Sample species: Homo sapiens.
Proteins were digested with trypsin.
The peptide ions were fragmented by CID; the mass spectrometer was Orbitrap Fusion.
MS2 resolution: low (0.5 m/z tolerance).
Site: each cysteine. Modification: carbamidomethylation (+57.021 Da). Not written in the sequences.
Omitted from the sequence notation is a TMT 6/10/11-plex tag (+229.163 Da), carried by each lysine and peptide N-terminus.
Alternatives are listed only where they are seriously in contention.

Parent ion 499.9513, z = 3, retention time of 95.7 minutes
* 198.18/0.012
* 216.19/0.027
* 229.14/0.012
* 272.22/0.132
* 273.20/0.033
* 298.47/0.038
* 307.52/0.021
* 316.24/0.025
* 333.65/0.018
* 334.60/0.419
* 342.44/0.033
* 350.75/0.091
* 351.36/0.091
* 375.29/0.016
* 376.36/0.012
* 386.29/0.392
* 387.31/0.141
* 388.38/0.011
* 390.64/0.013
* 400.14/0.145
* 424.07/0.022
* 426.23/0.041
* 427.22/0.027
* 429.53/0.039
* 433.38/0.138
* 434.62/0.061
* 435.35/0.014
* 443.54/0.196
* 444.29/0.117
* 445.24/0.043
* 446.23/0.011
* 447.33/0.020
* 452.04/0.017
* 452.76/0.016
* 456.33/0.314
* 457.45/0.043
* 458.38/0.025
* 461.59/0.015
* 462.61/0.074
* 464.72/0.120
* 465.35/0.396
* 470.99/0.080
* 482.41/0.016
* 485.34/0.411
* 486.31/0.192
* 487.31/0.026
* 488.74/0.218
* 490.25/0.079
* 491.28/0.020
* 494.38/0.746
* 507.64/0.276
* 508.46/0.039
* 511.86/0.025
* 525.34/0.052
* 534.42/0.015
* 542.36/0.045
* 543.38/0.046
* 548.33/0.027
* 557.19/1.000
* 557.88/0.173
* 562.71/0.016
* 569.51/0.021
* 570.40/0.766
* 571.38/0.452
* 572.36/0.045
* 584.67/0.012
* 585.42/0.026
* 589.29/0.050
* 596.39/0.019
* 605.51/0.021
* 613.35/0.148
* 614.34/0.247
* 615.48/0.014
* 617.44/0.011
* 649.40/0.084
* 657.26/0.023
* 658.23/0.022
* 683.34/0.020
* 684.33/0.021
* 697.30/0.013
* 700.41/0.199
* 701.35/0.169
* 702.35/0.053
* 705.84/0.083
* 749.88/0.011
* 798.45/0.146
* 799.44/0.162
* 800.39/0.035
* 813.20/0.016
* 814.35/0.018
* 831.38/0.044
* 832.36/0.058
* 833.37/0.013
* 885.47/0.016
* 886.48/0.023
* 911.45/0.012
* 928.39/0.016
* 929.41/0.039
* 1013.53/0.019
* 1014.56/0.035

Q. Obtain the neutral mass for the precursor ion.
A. 1496.832 Da, i.e. (m/z − 1.00728) × 3.

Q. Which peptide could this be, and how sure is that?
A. LNIPMSQVNPR
Probability: 99%
Competing matches: none

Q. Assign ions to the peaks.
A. 272.22 -> y2, 386.29 -> y3, 485.34 -> y4, 613.35 -> y5, 700.41 -> y6, 350.75 -> y6^2, 831.38 -> y7, 464.72 -> y8^2, 570.40 -> b3, 798.45 -> b5, 400.14 -> b5^2, 443.54 -> b6^2, 507.64 -> b7^2, 557.19 -> b8^2, 614.34 -> b9^2, 683.34 -> y6-NH3, 649.40 -> b4-H2O, 542.36 -> a3, 494.38 -> parent-H2O^3, 387.31 -> y3 M+1